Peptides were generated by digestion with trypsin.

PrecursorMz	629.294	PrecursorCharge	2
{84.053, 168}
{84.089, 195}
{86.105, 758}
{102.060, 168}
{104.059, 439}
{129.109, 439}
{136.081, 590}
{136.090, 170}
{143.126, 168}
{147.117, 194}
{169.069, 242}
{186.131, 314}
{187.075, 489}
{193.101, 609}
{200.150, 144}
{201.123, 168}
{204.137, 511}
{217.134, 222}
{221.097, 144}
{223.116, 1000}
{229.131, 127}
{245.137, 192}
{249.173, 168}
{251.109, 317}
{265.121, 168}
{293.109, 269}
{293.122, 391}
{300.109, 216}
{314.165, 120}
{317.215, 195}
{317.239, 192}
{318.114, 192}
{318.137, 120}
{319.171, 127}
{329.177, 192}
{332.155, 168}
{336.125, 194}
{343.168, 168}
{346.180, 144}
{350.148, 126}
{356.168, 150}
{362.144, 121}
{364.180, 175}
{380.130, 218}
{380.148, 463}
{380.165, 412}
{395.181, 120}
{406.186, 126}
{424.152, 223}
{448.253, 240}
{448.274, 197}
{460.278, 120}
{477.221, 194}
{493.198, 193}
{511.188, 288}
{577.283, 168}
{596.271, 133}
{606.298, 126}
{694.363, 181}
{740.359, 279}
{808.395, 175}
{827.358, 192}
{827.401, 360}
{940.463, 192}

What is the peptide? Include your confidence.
{"EGMLSYEMLGK": "high, 99%"}

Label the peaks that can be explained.
147.117  y1
187.075  b2
204.137  y2
300.109  b3-H2O
317.215  y3
318.114  b3
448.253  y4
577.283  y5
740.359  y6
827.401  y7
940.463  y8

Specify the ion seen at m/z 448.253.
The peak at m/z 448.253 is assigned to y4, which represents the last 4 residues (MLGK), charge 1+.

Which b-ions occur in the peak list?
b2 and b3.

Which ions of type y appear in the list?
y1, y2, y3, y4, y5, y6, y7 and y8.

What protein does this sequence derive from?
Indole-3-glycerol phosphate synthase (DD751_01760, A0A496H790, Helicobacter pylori), residues 18 to 28 (other genes whose proteins hold it: 36).